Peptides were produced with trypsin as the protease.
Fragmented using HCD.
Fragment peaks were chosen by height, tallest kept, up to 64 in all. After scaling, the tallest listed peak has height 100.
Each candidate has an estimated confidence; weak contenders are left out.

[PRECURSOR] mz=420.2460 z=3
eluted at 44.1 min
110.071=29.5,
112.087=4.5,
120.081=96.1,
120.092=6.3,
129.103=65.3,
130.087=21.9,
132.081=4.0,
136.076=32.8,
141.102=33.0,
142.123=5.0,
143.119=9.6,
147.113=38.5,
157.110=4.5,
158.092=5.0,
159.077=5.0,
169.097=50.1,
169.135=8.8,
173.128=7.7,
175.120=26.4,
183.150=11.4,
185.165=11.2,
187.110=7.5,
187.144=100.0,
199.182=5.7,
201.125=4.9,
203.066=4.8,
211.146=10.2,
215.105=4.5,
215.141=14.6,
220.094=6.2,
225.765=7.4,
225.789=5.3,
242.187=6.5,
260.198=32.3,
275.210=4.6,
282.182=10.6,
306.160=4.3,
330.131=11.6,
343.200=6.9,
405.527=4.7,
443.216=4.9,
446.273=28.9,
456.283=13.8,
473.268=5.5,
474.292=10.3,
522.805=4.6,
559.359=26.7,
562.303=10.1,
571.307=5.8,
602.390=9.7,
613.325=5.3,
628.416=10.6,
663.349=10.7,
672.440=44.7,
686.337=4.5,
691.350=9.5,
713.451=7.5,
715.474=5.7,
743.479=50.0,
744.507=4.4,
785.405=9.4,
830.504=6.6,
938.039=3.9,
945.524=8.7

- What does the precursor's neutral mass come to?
  The calculation (m/z − 1.00728) × 3 returns 1257.716 Da.

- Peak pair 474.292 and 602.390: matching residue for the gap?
  The two peaks differ by 128.098; this matches lysine (K), residue mass 128.095.

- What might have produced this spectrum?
  TIVDDLKVDLK
How sure: secure, 99%

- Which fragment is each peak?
  129.103 -> y1-H2O | 130.087 -> y1-NH3 | 147.113 -> y1 | 187.144 -> a2 | 215.141 -> b2 | 242.187 -> y2-H2O | 260.198 -> y2 | 330.131 -> int(VDD) | 343.200 -> int(KVD) | 443.216 -> int(IVDD) | 456.283 -> y4-H2O | 473.268 -> y8^2 | 474.292 -> y4 | 522.805 -> y9^2 | 602.390 -> y5 | 715.474 -> y6 | 830.504 -> y7 | 945.524 -> y8

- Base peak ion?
  m/z 187.144 is due to a2, that is, the first 2 residues (TI), charge 1+, minus CO.

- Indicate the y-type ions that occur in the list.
  y1, y2, y4, y5, y6, y7, y8 and y9.

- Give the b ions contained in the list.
  b2.